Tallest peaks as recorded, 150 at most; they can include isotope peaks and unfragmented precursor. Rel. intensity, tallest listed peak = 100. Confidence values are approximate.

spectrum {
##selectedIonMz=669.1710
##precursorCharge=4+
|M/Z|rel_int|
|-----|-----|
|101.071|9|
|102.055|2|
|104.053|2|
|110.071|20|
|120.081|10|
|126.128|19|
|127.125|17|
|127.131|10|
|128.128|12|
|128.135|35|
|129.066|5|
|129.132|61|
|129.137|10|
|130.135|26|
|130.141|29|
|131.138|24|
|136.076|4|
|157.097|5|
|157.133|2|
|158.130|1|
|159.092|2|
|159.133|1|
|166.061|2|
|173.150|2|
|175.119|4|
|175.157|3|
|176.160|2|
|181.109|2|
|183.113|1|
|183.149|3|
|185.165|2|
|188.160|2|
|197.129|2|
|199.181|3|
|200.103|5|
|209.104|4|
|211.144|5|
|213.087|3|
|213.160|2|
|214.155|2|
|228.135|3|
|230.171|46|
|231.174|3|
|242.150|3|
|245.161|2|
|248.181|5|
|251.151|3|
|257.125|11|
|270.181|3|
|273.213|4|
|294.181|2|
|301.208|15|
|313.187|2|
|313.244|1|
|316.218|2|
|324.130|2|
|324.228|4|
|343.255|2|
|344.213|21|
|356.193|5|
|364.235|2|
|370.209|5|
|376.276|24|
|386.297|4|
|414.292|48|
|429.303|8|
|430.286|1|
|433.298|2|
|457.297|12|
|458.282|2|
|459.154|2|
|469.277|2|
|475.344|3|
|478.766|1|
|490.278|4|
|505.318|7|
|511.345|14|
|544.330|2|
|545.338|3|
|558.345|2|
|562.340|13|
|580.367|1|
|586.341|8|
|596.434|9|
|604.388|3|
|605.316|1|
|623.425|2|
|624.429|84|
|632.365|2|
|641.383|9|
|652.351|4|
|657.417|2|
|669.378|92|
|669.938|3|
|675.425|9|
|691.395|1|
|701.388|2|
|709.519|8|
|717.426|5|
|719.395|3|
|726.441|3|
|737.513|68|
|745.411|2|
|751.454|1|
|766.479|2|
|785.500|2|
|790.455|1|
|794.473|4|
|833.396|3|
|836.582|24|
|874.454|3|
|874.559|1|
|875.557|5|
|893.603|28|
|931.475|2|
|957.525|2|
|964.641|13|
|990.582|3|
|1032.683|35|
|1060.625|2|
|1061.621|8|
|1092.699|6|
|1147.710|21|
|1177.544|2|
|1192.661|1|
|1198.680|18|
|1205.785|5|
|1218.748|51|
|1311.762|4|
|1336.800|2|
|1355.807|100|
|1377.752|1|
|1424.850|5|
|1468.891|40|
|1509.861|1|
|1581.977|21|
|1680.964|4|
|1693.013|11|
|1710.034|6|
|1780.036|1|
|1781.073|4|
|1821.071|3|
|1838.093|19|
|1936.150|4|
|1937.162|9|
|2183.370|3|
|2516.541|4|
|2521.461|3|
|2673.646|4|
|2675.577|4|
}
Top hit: [TMT6plex]-ALPLIVGAQLIHADK[TMT6plex]LGEK[TMT6plex]
ID confidence: secure
Mods: a TMT 6/10/11-plex tag on the N-terminus, a TMT 6/10/11-plex tag on K15 and a TMT 6/10/11-plex tag on K19
Chemical formula: C115[13C]12H216N27[15N]3O31
Matched intensity: 75%
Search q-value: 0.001
Peak assignments: imm Q = 101.071; imm E = 102.055; imm H = 110.071; reporter ion = 126.128; reporter ion = 127.125; reporter ion = 127.131; reporter ion = 128.128; reporter ion = 128.135; internal GA = 129.066; reporter ion = 129.132; reporter ion = 129.137; reporter ion = 130.135; reporter ion = 130.141; reporter ion = 131.138; internal VG = 157.097; internal HA-CO = 181.109; internal LP-CO = 183.149; internal IV-CO = 185.165; internal AQ = 200.103; internal HA = 209.104; internal LP = 211.144; internal IV = 213.160; internal QL-CO = 214.155; internal VGA = 228.135; cleaved tag = 230.171; cleaved tag+i = 231.174; internal QL = 242.150; internal IH = 251.151; internal GAQ = 257.125; internal IVG = 270.181; a1 = 273.213; b1 = 301.208; internal AQL = 313.187; internal HAD = 324.130; internal LPL = 324.228; internal VGAQ = 356.193; internal LIH = 364.235; internal GAQL = 370.209; y1 = 376.276; a2 = 386.297; b2 = 414.292; y2 = 505.318; b3 = 511.345; y3-H2O = 544.330; y3 = 562.340; a4 = 596.434; b4 = 624.429; y4-H2O = 657.417; y4 = 675.425; a5 = 709.519; y9-NH3^2 = 726.441; b5 = 737.513; b6 = 836.582; b7 = 893.603; b8 = 964.641; y5 = 1032.683; b9 = 1092.699; y6 = 1147.710; b10 = 1205.785; y7 = 1218.748; y8 = 1355.807; y9 = 1468.891; y10 = 1581.977; y11-NH3 = 1693.013; y11 = 1710.034; y12 = 1781.073; y13-NH3 = 1821.071; y13 = 1838.093; y14 = 1937.162

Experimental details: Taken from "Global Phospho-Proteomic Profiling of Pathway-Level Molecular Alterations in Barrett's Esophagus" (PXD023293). Source organism: Homo sapiens. Recorded for this sample: material: esophageal biopsy; multiplexed: Barrett's esophagus, paired adjacent normal and non-Barrett's control biopsies. Enzymatic digestion was performed using trypsin. Tandem mass spectra were obtained on Q Exactive HF-X. Charge deconvolution was applied to those fragments whose charge was readable.